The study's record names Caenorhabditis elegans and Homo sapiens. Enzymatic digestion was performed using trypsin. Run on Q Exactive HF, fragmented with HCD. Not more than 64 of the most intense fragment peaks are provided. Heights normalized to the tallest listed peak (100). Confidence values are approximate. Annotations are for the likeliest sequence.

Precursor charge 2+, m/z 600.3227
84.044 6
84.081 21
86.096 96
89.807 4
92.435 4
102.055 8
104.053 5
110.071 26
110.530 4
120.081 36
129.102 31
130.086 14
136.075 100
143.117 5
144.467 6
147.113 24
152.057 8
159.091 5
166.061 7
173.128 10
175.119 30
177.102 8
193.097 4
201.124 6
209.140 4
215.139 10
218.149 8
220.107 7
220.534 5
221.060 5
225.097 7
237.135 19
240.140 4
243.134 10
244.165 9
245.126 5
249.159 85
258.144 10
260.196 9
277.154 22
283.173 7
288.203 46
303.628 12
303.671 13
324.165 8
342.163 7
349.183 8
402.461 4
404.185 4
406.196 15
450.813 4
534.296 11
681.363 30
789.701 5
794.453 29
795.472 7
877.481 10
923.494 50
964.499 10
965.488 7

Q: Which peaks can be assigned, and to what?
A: y1 at 175.119, y3 at 349.183, y4 at 534.296, y5 at 681.363, y6 at 794.453, y7 at 923.494, b2 at 277.154, b3 at 406.196, y2-NH3 at 245.126, a2 at 249.159, internal IE-CO at 215.139, internal IE at 243.134, immonium E-H2O at 84.044, immonium L/I at 86.096, immonium E at 102.055, immonium F at 120.081, immonium Y at 136.075

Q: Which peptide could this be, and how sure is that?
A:
1. YIEIFK[+57.0215]SSR (0.90)

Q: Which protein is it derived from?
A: Heterogeneous nuclear ribonucleoprotein H (HNRNPH1, P31943, Homo sapiens), residues 180 to 188 (not unique: other genes encoding it, 1).

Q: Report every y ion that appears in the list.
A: y1, y3, y4, y5, y6 and y7.

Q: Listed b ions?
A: b2 and b3.

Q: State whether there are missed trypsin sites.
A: It has none.